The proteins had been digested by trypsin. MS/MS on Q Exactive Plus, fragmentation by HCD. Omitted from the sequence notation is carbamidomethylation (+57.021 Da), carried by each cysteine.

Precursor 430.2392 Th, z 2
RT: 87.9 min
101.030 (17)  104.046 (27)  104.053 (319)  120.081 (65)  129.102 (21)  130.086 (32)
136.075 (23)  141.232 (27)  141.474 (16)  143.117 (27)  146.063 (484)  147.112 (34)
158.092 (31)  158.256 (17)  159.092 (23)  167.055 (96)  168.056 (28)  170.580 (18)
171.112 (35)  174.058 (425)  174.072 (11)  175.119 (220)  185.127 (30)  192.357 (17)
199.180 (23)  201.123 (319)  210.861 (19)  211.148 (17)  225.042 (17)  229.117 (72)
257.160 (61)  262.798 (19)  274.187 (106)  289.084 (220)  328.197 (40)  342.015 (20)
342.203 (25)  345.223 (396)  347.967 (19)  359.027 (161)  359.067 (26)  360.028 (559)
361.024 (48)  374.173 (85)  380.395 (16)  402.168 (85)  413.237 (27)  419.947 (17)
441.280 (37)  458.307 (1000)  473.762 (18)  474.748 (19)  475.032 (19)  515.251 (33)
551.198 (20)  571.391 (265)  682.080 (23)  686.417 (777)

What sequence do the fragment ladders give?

The precursor ion at m/z 430.2392 carries charge 2+, so its neutral mass is 858.464 Da.

y ladder (C-terminus first), start = water + proton (19.018):
y1 175.119: +156.101 = R
y2 274.187: +99.068 = V
y3 345.223: +71.036 = A
y4 458.307: +113.084 = L/I
y5 571.391: +113.084 = L/I
y6 686.417: +115.026 = D
Step from the final y ion to the whole peptide (MH+): 173.05 = M with the terminal +42.01

The b ions, taken from the N-terminus, build up from a proton (1.007):
b1 174.058: +173.051 = M with the terminal +42.01
b2 289.084: +115.026 = D
b3 402.168: +113.084 = L/I
b4 515.251: +113.083 = L/I
Taking water and the last b ion from MH+ leaves 326.21 = a gap that this step does not resolve

The spectrum matches [Acetyl]-MDILAVR, whose calculated mass is 858.463 Da. These steps cannot tell L from I.

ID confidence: 99%
Explained peaks:
- y1 +R, 175.12
- y2 +V, 274.19
- y3 +A, 345.22
- y4 +L, 458.31
- y5 +I, 571.39
- y6 +D, 686.42
- b1 +[Acetyl]-M, 174.06
- b2 +D, 289.08
- b3 +I, 402.17
- b4 +L, 515.25
- y1-NH3, 158.09
- y2-NH3, 257.16
- y3-NH3, 328.20
- y4-NH3, 441.28
- a1, 146.06
- a3, 374.17
- internal AV-CO, 143.12
- internal AV, 171.11
- internal LA, 185.13
- internal DI-CO, 201.12
- internal DI, 229.12
- internal DIL, 342.20
- internal DILA, 413.24
- M immonium, 104.05